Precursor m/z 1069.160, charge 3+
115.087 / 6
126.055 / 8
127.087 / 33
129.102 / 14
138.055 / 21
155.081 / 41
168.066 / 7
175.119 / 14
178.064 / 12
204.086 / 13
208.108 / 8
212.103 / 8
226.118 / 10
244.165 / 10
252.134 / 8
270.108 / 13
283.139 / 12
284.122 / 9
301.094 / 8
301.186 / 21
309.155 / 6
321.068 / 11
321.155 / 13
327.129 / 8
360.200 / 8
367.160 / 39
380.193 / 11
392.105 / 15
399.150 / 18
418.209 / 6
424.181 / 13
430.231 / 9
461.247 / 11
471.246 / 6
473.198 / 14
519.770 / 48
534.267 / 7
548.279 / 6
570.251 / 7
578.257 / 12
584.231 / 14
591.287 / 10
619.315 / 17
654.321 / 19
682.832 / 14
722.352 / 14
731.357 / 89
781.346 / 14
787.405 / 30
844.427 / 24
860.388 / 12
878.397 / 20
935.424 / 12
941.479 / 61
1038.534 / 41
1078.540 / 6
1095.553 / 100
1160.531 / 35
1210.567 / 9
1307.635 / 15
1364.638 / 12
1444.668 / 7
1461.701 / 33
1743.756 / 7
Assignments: 127.087 (a2), 155.081 (b2), 175.119 (y1), 208.108 (b3-H2O), 212.103 (PGG internal), 226.118 (b3), 252.134 (GPP internal), 270.108 (PGD internal), 283.139 (b4), 284.122 (PGE internal), 309.155 (GPPG internal), 327.129 (GPGD internal), 360.200 (y3), 367.160 (PGPD internal), 380.193 (b5), 399.150 (DPGE internal), 424.181 (PGPDG internal), 461.247 (y4), 471.246 (y10(2+)), 519.770 (y11(2+)), 534.267 (b7), 548.279 (y12(2+)), 570.251 (PGDKGD internal), 584.231 (PGEDGQ internal), 591.287 (b8), 619.315 (y6), 654.321 (y14(2+)), 682.832 (y15(2+)), 722.352 (y16-H2O(2+)), 731.357 (y16(2+)), 787.405 (y8), 844.427 (y9), 860.388 (b11), 941.479 (y10), 1038.534 (y11), 1095.553 (y12), 1160.531 (b14), 1307.635 (y14), 1444.668 (y16-NH3), 1461.701 (y16), 1743.756 (b20)
Proposed peptide: GPAGPPGGPGDKGDPGEDGQPGPDGPPGPAGTTGQR via the M+1 peak
Conf.: 90%
Lower-ranked matches: none close
Matched intensity: 76% | Bond coverage: 20 of 35 | From protein: Collagen alpha-2(V) chain (COL5A2, P05997) | Residues: 957-992 | Organism: Homo sapiens | Observed mass: 3204.458 Da (M+1 peak) | Stretches of unproven order: G1-P2, P6-G7, P9-D11, K12-D14, P15-Q20, P23-D24, P29-A30, G31-T32, G34-Q35

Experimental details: Sample source (organism): Homo sapiens. Experimental condition: material: cell culture supernatant; extract: secreted protein fraction; treatment: interleukin 1-beta; method: data-dependent LC-MS/MS, Q Exactive, label-free. Proteolytic enzyme: trypsin. How were the ions fragmented? By HCD.